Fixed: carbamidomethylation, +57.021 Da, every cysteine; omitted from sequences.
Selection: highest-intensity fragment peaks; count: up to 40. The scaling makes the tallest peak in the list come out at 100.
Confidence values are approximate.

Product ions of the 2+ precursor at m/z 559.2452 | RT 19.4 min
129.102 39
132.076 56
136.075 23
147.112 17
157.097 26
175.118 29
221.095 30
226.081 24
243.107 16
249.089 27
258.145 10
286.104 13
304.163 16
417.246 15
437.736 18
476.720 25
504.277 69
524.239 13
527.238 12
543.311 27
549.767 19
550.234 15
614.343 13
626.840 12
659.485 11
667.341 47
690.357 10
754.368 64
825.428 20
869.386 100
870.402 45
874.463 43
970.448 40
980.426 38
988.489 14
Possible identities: {"M[Oxidation]TDSYSLER": "99%"}
PTMs: oxidation on M1; Calculated mass: 1116.4757 Da; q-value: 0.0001; From protein: Ubiquitin carboxyl-terminal hydrolase 7 (math-33, Q7JKC3); Position in protein: 638-646; Protein's organism: Caenorhabditis elegans; Measured neutral mass: 1116.476 Da; Residues the ladder does not order: none
What each peak is: 136.075: Y immonium; 175.118: y1; 221.095: a2; 249.089: b2; 304.163: y2; 417.246: y3; 476.720: y8-H2O^2; 504.277: y4; 550.234: precursor-H2O^2; 667.341: y5; 754.368: y6; 869.386: y7; 970.448: y8

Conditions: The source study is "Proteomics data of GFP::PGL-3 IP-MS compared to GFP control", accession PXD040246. Organism of origin: Caenorhabditis elegans. Recorded for this sample: material: embryos; treatment: heat stress (26 °C); extract: GFP-Trap immunoprecipitation. Protease: trypsin. The measurements used Orbitrap Exploris 480 as the mass spectrometer and HCD for fragmentation.